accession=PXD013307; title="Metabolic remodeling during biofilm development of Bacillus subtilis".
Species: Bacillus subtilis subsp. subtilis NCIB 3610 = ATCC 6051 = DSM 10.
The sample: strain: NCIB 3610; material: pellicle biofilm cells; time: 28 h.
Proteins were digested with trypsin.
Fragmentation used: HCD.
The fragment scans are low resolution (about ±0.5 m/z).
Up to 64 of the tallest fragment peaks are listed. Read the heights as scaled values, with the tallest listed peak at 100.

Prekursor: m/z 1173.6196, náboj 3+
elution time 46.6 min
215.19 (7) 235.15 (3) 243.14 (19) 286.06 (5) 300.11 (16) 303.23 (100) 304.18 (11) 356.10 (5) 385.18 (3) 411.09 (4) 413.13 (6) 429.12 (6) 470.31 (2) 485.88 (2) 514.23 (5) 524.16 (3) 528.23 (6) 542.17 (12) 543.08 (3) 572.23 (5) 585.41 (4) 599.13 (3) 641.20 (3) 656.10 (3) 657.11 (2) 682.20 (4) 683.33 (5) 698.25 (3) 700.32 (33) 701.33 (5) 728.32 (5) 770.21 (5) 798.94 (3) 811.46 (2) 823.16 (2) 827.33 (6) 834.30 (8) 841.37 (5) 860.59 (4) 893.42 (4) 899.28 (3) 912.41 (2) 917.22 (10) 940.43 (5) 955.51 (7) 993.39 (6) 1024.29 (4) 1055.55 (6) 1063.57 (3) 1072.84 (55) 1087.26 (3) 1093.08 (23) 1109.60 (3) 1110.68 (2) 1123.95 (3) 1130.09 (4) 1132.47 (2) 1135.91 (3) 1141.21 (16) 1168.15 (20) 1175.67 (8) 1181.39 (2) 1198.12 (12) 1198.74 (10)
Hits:
1) IELGEIDAVLANHPHIEQAAVVVREDQPGDKR [firm, 99%]
PTMs: none
Elemental formula: C152H248N46O50
Calculated mass: 3517.8277 Da
Explained intensity: 59%
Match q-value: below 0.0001
Organism: Bacillus subtilis
Observed mass: 3517.837 Da
Fragment annotation: 243.14 b2; 303.23 y2; 356.10 b3; 413.13 b4; 514.23 a5; 524.16 b5-H2O; 542.17 b5; 543.08 b5 isotope; 572.23 y5; 700.32 y6; 701.33 y6 isotope; 841.37 b8; 917.22 y25 3+ or b17-H2O 2+; 940.43 b9; 1072.84 y19 2+ or b30 3+; 1093.08 y30 3+; 1141.21 y20 2+; 1198.12 y21 2+